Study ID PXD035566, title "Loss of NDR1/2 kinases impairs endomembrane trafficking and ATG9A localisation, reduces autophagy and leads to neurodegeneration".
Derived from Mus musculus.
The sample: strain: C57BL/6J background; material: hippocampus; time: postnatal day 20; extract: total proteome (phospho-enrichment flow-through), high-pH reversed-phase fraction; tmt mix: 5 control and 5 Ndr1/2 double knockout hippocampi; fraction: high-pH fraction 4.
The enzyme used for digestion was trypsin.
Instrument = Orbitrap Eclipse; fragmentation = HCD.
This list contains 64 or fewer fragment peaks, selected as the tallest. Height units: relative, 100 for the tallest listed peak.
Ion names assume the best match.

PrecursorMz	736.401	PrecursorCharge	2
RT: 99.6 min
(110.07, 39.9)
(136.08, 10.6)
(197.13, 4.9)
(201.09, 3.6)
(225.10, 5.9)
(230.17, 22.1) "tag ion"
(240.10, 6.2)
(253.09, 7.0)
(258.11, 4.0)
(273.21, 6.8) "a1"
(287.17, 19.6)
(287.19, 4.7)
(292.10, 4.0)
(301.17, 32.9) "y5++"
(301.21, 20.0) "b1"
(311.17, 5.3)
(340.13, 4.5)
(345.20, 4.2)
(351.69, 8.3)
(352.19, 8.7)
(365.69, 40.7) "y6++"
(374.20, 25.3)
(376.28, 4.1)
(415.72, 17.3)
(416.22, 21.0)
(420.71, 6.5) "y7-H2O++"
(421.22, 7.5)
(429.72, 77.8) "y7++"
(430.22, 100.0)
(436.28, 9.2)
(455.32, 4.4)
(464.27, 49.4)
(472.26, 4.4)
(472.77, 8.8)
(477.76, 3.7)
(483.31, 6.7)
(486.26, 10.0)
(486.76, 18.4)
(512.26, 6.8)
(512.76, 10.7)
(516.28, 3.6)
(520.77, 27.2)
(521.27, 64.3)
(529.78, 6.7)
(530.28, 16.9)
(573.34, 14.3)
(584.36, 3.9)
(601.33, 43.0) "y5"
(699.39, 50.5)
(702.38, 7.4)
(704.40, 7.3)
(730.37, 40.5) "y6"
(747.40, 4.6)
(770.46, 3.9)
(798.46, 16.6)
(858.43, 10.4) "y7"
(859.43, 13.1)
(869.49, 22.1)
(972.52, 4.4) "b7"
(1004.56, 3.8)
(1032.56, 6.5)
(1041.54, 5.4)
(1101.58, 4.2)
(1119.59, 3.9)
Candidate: [TMT6plex]-AELAQETDPLR
Reliability: 80%
Observed mass: 1470.787 Da